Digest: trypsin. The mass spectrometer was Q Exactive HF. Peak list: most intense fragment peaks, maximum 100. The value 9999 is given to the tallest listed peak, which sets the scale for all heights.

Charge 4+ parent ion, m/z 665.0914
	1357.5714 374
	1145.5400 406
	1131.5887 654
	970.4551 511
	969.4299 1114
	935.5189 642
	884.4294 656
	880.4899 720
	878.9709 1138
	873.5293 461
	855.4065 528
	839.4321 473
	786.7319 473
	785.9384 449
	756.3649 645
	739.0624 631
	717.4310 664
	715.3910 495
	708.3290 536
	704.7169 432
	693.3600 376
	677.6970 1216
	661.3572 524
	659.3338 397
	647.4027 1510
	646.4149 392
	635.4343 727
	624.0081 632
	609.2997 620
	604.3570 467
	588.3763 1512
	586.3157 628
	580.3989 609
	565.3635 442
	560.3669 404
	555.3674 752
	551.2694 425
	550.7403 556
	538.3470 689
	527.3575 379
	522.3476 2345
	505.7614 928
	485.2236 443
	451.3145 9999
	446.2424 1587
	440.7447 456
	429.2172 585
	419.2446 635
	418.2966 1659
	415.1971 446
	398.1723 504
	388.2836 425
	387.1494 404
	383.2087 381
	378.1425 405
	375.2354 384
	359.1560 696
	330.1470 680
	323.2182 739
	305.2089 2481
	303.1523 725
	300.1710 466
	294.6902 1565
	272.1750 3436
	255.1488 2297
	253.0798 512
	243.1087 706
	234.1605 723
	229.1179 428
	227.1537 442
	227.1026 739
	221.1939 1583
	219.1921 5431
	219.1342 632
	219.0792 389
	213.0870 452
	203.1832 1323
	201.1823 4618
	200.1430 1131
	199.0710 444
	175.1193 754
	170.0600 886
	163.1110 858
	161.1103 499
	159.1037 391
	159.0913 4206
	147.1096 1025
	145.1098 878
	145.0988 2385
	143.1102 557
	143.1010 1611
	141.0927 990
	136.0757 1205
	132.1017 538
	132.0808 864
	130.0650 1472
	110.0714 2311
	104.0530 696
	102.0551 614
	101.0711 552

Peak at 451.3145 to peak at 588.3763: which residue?
Measured gap 137.0618 versus residue mass 137.0589: a match to histidine (H).

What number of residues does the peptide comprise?
Its length is 16 residues.

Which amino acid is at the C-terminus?
That is lysine (K).

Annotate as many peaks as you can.
y1 (451.3145); immonium W (159.0913); a2 (272.1750); immonium H (110.0714); y2^2 (294.6902); y2 (588.3763); immonium Y (136.0757); y9^2 (878.9709); y4 (880.4899); immonium M (104.0530); y10^2 (935.5189); y10^3 (624.0081); y9^3 (586.3157); immonium E (102.0551); immonium Q (101.0711); y14^3 (786.7319); b2 (300.1710); y4^2 (440.7447); y7^2 (785.9384); b3 (415.1971); y12^3 (704.7169)

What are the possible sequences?
- WLDMNQLGEK[iTRAQ8plex]EEYEHK[iTRAQ8plex]: confident, 99%